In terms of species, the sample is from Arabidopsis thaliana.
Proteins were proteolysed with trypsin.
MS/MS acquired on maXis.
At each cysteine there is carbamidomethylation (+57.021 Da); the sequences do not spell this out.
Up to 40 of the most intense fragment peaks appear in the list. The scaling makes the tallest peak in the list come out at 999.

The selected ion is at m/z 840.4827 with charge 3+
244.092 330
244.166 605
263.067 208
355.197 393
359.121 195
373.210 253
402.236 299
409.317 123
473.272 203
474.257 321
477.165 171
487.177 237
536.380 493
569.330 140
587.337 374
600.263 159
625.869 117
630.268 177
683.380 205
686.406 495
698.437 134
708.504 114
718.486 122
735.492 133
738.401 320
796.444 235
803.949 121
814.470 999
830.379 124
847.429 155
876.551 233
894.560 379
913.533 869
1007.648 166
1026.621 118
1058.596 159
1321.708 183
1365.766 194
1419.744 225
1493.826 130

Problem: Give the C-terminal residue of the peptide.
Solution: K = lysine.

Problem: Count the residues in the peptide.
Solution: 23 residues in total.

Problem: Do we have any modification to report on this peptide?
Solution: The answer is no.

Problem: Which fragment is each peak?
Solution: int NE (244.09), y(2) (244.17), y(3)-H2O (355.20), int NED (359.12), y(3) (373.21), y(4) (474.26), int NEDQ (487.18), b(5) (536.38), y(5)-H2O (569.33), y(5) (587.34), y(6) (686.41), b(7)-H2O (718.49), y(7)-H2O (796.44), y(7) (814.47), b(9)-H2O (876.55), b(9) (894.56), y(8) (913.53), b(10) (1007.65), y(9) (1026.62), b(13) (1365.77), b(14) (1493.83)

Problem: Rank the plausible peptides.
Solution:
1) LPILVSLSALNEDQLVQVLTEPK	very strong
Likely co-fragmented peptide: DM[Oxidation]VDFMDLLLAPASK (2+, m/z 841.41): y(4) (402.24), y(5) (473.27), b(4) (477.17), y(10) (1058.60)